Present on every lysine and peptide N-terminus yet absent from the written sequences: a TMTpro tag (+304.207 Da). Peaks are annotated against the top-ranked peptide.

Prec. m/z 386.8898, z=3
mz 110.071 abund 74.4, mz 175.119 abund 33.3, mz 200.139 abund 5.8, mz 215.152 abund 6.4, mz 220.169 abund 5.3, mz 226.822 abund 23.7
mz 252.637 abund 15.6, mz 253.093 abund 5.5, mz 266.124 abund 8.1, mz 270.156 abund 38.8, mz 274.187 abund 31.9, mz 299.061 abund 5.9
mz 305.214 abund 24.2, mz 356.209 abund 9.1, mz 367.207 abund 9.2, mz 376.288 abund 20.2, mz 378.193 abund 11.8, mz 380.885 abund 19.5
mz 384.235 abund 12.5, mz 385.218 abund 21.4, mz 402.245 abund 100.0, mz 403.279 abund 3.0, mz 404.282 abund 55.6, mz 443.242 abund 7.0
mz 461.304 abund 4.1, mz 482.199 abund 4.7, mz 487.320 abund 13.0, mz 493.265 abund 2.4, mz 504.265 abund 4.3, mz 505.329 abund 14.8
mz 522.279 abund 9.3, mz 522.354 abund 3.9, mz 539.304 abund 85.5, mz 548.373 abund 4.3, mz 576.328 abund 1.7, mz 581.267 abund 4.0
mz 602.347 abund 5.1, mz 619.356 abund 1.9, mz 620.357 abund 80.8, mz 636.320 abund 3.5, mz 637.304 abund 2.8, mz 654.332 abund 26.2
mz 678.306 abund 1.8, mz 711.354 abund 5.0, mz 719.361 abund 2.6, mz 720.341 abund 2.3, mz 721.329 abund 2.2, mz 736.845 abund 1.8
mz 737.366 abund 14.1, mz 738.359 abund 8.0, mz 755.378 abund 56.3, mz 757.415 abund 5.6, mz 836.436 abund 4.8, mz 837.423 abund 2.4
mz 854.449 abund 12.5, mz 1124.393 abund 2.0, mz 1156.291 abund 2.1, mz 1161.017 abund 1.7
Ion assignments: 175.119: y1 | 274.187: y2 | 402.245: y3 | 539.304: y4 | 270.156: y4^2+ | 654.332: y5 | 755.378: y6 | 378.193: y6^2+ | 404.282: b1 | 505.329: b2 | 620.357: b3 | 757.415: b4 | 443.242: b5^2+ | 384.235: y3-18 | 385.218: y3-17 | 522.279: y4-17 | 636.320: y5-18 | 637.304: y5-17 | 737.366: y6-18 | 738.359: y6-17 | 487.320: b2-18 | 602.347: b3-18 | 376.288: a1 | 380.885: p-18^3+ | 253.093: internal-DH | 266.124: internal-HQ | 482.199: internal-TDHQ | 110.071: imm H | 305.214: whole tag
Possible identities:
1) VTDHQVR | 0.99
PTMs: only the fixed ones
Matched intensity: 84%
Bond coverage: 6 of 6
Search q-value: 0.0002
From protein: nitrite reductase (cytochrome; ammonia-forming) (nrfA, Q6MJF3)
Residues: 330-336
Measured neutral mass: 1157.648 Da

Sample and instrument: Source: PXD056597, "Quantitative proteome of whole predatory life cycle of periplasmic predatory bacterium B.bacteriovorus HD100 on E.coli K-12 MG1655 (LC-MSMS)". Species: Bdellovibrio bacteriovorus HD100. The peptides result from digestion with trypsin. Run on Orbitrap Fusion Lumos.